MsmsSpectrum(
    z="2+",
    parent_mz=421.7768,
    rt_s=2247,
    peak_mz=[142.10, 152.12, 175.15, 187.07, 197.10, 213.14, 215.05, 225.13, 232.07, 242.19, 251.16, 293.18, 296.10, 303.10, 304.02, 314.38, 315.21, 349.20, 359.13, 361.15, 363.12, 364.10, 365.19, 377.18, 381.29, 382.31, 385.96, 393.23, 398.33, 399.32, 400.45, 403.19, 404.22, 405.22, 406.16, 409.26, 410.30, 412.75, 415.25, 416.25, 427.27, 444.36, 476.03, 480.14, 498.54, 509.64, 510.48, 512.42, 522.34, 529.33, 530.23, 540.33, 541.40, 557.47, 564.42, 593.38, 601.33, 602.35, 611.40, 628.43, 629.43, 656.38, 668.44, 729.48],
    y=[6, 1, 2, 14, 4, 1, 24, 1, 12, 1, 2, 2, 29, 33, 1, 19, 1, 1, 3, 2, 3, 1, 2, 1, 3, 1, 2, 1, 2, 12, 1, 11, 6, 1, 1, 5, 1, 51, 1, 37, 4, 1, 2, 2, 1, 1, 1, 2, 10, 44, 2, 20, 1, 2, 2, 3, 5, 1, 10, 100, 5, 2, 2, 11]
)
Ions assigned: a2 (187.07), b2-H2O (197.10), b2 (215.05), y2 (232.07), b3-H2O (296.10), y3 (303.10), a4 (399.32), b4-H2O (409.26), b4-H2O isotope (410.30), p-H2O²⁺ (412.75), y4 (416.25), b4 (427.27), b5-H2O (522.34), y5 (529.33), y5 isotope (530.23), b5 (540.33), b5 isotope (541.40), b6-H2O (593.38), b6 (611.40), y6 (628.43), y6 isotope (629.43), y7 (729.48)
Candidate: ITVLLAGR
Reliability: near certain
Could also be: none in contention
Chemical formula: C38H71N11O10
Share of listed intensity explained: 80%
Cleavages seen: 6 of 7

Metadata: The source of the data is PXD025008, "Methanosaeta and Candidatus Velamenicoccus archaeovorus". Recorded for this sample: run type: fraction series; organism: Methanosaeta and Candidatus Velamenicoccus archaeovorus (enrichment culture); material: cells; medium: methanogenic medium with limonene as carbon source; extract: 10 000 S pellet (10kS cells); fraction: gel slice 01. Proteins were digested with trypsin. MS2 spectra: CID, acquired on LTQ Orbitrap Velos. Expect fragment mass errors of up to 0.5 m/z.